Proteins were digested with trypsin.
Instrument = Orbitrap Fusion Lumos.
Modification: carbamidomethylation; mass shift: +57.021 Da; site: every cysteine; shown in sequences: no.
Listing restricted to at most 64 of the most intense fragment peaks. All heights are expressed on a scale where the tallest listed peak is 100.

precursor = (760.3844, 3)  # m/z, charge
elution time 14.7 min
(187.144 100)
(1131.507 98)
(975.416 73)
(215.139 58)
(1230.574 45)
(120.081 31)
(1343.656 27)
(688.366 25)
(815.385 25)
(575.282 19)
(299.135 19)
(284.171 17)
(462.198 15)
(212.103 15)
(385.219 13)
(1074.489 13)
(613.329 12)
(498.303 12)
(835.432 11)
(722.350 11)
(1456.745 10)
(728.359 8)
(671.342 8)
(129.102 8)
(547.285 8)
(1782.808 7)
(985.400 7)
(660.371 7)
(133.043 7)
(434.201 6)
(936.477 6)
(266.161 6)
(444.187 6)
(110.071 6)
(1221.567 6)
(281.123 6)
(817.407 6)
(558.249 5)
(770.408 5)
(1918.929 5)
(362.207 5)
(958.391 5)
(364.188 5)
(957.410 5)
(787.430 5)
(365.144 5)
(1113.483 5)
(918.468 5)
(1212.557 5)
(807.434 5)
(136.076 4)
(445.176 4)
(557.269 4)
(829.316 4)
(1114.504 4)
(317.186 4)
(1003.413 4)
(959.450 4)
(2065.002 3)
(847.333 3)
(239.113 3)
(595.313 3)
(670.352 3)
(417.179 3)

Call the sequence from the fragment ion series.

Charge 3+ and m/z 760.3844 put the neutral mass of the precursor at 2278.131 Da.

y series, C-terminal end first, starting from the mass of water plus a proton (19.018):
y2 284.171: +265.153 = perhaps H + K (order unknown)
y3 385.219: +101.048 = T
y4 498.303: +113.084 = L/I
y5 613.329: +115.026 = D
y6 728.359: +115.030 = D
y7 815.385: +87.026 = S
y8 975.416: +160.031 = C(+57.02)
y9 1074.489: +99.073 = V
y10 1131.507: +57.018 = G
y11 1230.574: +99.067 = V
y12 1343.656: +113.082 = L/I
y13 1456.745: +113.089 = L/I
y? 2065.002: +608.257 = residues left unassigned
From the last y ion to the whole peptide (MH+): 214.14 = perhaps L/I + T (order unknown)

b series (read from the N-terminus; start 1.007, a proton):
b2 215.139: +214.132 = perhaps L/I + T (order unknown)
b3 362.207: +147.068 = F
b? 936.477: +574.270 = residues left unassigned

From b 362.207, y 1456.745 and the neutral mass: 461.19 = residues left unassigned

These steps get as far as [214.132 Da]F[461.19 Da]LLVGVCSDDLT[265.153 Da], leaving the gaps open. I and L are not distinguished.

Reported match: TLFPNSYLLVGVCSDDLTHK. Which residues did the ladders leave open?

214.132 Da is TL, whose residues add up to 214.132.
461.19 Da is PNSY, whose residues add up to 461.191.
265.153 Da is HK, whose residues add up to 265.154.
Peptide mass: 2278.130 Da (calculated).

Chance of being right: 99%
Assigned peaks: imm H = 110.071, imm F = 120.081, y1-H2O = 129.102, imm C(cam) = 133.043, imm Y = 136.076, a2 = 187.144, internal PN = 212.103, b2 = 215.139, internal TH = 239.113, y2-H2O = 266.161, internal PNS-H2O = 281.123, y2 = 284.171, internal PNS = 299.135, b3 = 362.207, internal SYL = 364.188, internal NSY = 365.144, y3 = 385.219, internal PNSY = 462.198, y4 = 498.303, internal PNSYL = 575.282, y5-H2O = 595.313, y5 = 613.329, internal PNSYLL = 688.366, y6 = 728.359, y7 = 815.385, b8-H2O = 918.468, b8 = 936.477, y8-H2O = 957.410, y8-NH3 = 958.391, y8 = 975.416, y9 = 1074.489, y10 = 1131.507, y11-H2O = 1212.557, y11 = 1230.574, y12 = 1343.656, y13 = 1456.745, y18 = 2065.002